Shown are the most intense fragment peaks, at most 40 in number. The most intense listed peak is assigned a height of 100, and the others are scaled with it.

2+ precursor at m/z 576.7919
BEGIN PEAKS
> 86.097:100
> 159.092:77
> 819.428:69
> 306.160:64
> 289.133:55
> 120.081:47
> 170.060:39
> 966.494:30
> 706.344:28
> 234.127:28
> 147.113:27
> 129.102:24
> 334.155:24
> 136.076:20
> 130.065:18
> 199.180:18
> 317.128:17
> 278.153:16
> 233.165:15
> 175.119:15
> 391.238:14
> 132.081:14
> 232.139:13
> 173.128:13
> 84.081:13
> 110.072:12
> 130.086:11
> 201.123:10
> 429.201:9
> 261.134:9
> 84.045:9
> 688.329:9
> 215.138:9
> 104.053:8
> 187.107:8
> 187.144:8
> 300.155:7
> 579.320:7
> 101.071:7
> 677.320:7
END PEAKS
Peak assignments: 147.113: y1 | 278.153: y2 | 391.238: y3 | 706.344: y6 | 819.428: y7 | 966.494: y8 | 334.155: b2 | 129.102: y1-H2O | 130.086: y1-NH3 | 688.329: y6-H2O | 306.160: a2 | 300.155: internal LEG | 429.201: internal LEGE | 84.045: imm. E-H2O | 84.081: imm. K-NH3 | 86.097: imm. L/I | 104.053: imm. M | 120.081: imm. F | 159.092: imm. W
Likeliest peptide: WFLEGELMK (99%)
Mods: none
Calculated mass: 1151.5685 Da
Mass error: +0.6 ppm
Explained intensity: 63%
Bond coverage: 6 of 8
Protein match: Ig-like domain-containing protein (PSYICH_LOCUS13445, A0A9P0DAI8)
Taxon: Psylliodes chrysocephalus

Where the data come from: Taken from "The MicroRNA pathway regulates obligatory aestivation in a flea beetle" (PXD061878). Species of origin: Psylliodes chrysocephalus. Experimental condition: material: whole body, adult females (pool of 4). Digestion was done with trypsin. The fragmentation method was HCD, and the measurements were made on Q Exactive.